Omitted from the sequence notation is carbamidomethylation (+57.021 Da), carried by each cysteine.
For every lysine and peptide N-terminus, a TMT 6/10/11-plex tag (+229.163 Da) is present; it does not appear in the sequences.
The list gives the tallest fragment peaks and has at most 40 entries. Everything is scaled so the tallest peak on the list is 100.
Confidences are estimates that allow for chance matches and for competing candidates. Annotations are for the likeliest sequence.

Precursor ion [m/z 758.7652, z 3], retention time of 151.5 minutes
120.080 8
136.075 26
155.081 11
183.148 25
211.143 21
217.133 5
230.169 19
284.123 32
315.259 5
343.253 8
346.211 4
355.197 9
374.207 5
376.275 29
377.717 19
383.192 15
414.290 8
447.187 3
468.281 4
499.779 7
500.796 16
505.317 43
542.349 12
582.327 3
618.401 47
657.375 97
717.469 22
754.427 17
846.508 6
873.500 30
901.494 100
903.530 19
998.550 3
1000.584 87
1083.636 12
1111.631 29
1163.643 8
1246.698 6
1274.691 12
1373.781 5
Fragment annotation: Imm-F at 120.080, Imm-Y at 136.075, int PG at 155.081, int PL-CO at 183.148, int PL at 211.143, cleaved tag at 230.169, int PGE at 284.123, a1 at 315.259, b1 at 343.253, int PLY at 374.207, y1 at 376.275, int PGEV at 383.192, b2 at 414.290, int YPGE at 447.187, y7^2+ at 500.796, y2 at 505.317, b3 at 542.349, y8^2+ at 582.327, y3 at 618.401, b4 at 657.375, y4 at 717.469, b5 at 754.427, y5 at 846.508, a6 at 873.500, b6 at 901.494, y6 at 903.530, b7 at 998.550, y7 at 1000.584, a8 at 1083.636, b8 at 1111.631, y8 at 1163.643, a9 at 1246.698, b9 at 1274.691, y10 at 1373.781
Top candidate: LAQDPFPLYPGEVLEK - very high, 99%
Modifications: only the fixed ones
Chemical formula: C102[13C]8H170N20[15N]2O29
Calculated monoisotopic mass: 2273.2713 Da
Bonds covered: 15 of 15
Neutral mass: 2273.274 Da
Stretches of unproven order: none

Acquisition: Species: Felis catus. Sample conditions: material: kidney cortex. Cleaved with trypsin. Instrument | Orbitrap Fusion Lumos.